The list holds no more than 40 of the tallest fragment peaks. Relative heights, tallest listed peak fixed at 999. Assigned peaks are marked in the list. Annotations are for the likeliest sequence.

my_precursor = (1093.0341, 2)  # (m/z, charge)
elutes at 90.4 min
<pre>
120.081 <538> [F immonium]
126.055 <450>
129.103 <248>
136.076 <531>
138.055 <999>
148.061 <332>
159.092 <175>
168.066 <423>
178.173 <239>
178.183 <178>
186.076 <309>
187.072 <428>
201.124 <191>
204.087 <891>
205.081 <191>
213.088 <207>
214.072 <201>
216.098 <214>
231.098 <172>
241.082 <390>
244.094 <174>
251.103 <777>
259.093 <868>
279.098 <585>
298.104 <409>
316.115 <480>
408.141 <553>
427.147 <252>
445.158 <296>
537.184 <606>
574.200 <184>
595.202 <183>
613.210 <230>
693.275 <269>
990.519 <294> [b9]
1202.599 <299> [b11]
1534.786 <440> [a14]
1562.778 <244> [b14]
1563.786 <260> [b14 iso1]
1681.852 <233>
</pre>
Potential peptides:
- SGPFGQIFRPDNFVFGQSGAG, tentative
Neutral mass: 2184.054 Da

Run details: Sample conditions: organism: Mus musculus; material: brain; treatment: sialidase. Enzymatic digestion was performed using trypsin. Instrument: Orbitrap Fusion Lumos (fragmentation by HCD).